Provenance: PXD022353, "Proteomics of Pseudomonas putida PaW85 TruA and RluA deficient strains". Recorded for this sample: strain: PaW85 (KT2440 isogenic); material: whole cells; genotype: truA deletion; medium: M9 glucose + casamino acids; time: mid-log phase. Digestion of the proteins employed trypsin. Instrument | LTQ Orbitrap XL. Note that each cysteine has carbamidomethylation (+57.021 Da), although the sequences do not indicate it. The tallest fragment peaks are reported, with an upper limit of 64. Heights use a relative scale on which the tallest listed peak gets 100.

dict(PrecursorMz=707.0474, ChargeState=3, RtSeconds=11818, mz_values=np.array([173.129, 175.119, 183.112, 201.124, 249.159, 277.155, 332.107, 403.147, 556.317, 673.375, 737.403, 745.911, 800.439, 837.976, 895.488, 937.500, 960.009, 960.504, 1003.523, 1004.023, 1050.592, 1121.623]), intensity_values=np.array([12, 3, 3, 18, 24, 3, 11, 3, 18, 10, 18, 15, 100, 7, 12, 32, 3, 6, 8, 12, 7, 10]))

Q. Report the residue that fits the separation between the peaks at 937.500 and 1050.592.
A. The separation is 113.092, consistent with leucine or isoleucine (L/I) at residue mass 113.084.

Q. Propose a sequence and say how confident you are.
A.
#1 LSEDALQQLALHPFPGNIR | almost certain

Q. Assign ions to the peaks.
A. y1 175.119; y5 556.317; y7 800.439; y8 937.500; y9 1050.592; y10 1121.623; y13(2+) 745.911; y15(2+) 837.976; y16(2+) 895.488; y17(2+) 960.009; y18(2+) 1003.523; b2 201.124; y12-NH3(2+) 673.375; y13-NH3(2+) 737.403; b2-H2O 183.112; a2 173.129; SED internal 332.107; SEDA internal 403.147; y17(2+) 13C 960.504; y18(2+) 13C 1004.023

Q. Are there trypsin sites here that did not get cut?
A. It has none.